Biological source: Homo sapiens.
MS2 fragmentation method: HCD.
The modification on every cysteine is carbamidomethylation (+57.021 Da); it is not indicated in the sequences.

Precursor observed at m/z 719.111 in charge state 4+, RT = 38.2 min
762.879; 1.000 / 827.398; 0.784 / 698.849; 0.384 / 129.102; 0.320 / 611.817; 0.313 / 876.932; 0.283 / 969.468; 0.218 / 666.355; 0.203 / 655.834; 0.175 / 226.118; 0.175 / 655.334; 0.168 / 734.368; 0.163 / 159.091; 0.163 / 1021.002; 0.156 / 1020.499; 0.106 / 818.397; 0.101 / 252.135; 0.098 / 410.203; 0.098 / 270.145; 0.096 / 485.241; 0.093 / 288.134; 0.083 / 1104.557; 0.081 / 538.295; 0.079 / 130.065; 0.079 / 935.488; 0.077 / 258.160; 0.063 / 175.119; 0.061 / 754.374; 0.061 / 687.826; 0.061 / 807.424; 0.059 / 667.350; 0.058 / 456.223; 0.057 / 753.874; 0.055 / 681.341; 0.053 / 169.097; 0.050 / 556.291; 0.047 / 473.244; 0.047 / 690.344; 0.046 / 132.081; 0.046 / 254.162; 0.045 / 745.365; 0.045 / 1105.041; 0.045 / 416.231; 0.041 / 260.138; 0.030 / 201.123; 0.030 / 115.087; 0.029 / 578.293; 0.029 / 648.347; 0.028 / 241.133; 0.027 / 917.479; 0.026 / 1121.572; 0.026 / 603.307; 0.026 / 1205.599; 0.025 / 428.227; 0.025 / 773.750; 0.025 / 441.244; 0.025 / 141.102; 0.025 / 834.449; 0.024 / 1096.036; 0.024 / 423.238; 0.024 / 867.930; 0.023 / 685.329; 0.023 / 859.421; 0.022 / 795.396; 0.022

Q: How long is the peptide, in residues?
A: Its length is 30 residues.

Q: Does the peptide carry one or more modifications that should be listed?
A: No modifications to list.

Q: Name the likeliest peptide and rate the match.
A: GAKPSPQPATWVEGASSPRPPSSGAGPGSR - very strong

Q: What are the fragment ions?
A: imm. W = 159.091, b4-NH3++ = 169.097, y1+ = 175.119, internal-PQ = 226.118, internal-PAT-H2O = 252.135, internal-PR = 254.162, internal-TW-CO = 260.138, internal-PAT = 270.145, internal-TW = 288.134, internal-PSPQ = 410.203, b5-H2O+ = 423.238, internal-SSPR = 428.227, b5+ = 441.244, y5-NH3+ = 456.223, y5+ = 473.244, y11++ = 485.241, b6+ = 538.295, internal-PSPQPA = 578.293, y13-NH3++ = 603.307, y13++ = 611.817, b7-H2O+ = 648.347, y14++ = 655.334, y14++ 13C = 655.834, b7+ = 666.355, y15-NH3++ = 690.344, y15++ = 698.849, y16++ = 734.368, y17-H2O++ = 753.874, y17-H2O++ 13C = 754.374, y17++ = 762.879, y18-H2O++ = 818.397, y18++ = 827.398, b9+ = 834.449, y19-H2O++ = 867.930, y19++ = 876.932, b10-H2O+ = 917.479, b10+ = 935.488, y11+ = 969.468, y21++ = 1020.499, y21++ 13C = 1021.002, y23-NH3++ = 1096.036, b11+ = 1121.572, y13-NH3+ = 1205.599

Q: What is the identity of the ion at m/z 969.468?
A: It is y11+ at m/z 969.468: the last 11 residues (PPSSGAGPGSR), charge 1+.